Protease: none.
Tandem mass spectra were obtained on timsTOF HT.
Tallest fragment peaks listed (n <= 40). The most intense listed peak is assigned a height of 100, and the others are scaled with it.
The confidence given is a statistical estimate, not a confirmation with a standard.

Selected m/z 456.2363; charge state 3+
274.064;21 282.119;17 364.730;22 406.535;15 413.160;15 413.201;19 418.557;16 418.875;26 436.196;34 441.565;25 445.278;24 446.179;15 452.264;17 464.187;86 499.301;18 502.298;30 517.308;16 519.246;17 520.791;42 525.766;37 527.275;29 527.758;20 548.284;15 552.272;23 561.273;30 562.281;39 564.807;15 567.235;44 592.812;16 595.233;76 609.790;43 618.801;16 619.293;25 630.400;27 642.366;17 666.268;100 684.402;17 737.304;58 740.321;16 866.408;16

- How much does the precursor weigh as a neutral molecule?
  From (m/z − 1.00728) × 3 we get 1365.687 Da.

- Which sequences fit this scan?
  - (pyro)-QAGSHMAAKGKANL, very strong

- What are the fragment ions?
  * 445.278 = y4
* 502.298 = y5
* 630.400 = y6
* 452.264 = y9^2
* 520.791 = y10^2
* 592.812 = y12^2
* 464.187 = b5
* 595.233 = b6
* 666.268 = b7
* 737.304 = b8
* 525.766 = b11^2
* 561.273 = b12^2
* 684.402 = y7-NH3
* 446.179 = b5-H2O
* 552.272 = b12-H2O^2
* 609.790 = b13-NH3^2
* 436.196 = a5
* 567.235 = a6
* 282.119 = internal-GSH
* 413.160 = internal-GSHM

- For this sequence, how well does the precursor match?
  Error +3.5 ppm vs. calculated m/z 456.2347.

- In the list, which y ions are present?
  y4, y5, y6, y9, y10 and y12.